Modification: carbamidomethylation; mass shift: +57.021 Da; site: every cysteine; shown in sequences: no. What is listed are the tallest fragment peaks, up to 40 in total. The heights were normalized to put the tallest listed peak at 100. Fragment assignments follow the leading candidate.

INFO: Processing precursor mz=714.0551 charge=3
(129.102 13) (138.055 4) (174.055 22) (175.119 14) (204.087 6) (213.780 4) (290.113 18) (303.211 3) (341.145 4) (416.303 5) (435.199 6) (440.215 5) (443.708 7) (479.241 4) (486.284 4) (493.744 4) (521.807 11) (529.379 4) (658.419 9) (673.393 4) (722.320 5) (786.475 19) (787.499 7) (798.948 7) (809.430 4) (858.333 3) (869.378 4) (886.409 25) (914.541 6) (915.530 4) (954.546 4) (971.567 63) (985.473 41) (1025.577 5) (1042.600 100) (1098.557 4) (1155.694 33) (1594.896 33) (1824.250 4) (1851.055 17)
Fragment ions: 175.12: y1 +R | 303.21: y2 +K | 416.30: y3 +I | 529.38: y4 +L | 658.42: y5 +E | 786.48: y6 +Q | 914.54: y7 +Q | 971.57: y8 +G | 486.28: y8++ | 1042.60: y9 +A | 521.81: y9++ | 1155.69: y10 +L | 1594.90: y14 | 1851.06: y17 +AGK | 290.11: b2 +AW(+31.99) | 886.41: b8 | 443.71: b8++ | 985.47: b9 +V | 1098.56: b10 +L | 954.55: y8-NH3 | 1025.58: y9-NH3 | 869.38: b8-NH3 | 435.20: b8-NH3++ | 341.15: internal PEN | 440.22: internal PENV
Putative peptide: AW(+31.99)AGKPENVLAGQQELIKR, highly likely, 90%
Elemental formula: C94H154N28O29
Monoisotopic mass: 2139.1437 Da
Matched intensity: 83%
Backbone bonds with an ion: 13 of 18
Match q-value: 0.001

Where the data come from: The study covers Spodoptera frugiperda and Trichoplusia ni. The sample: strain: High Five; material: cells; extract: tryptic peptides, high pH reversed-phase prefractionated; method: MaxQuant Andromeda peak list, HCD FTMS. Proteins were cut into peptides with trypsin. Fragment m/z values are singly charged equivalents where a charge could be assigned, and as recorded otherwise.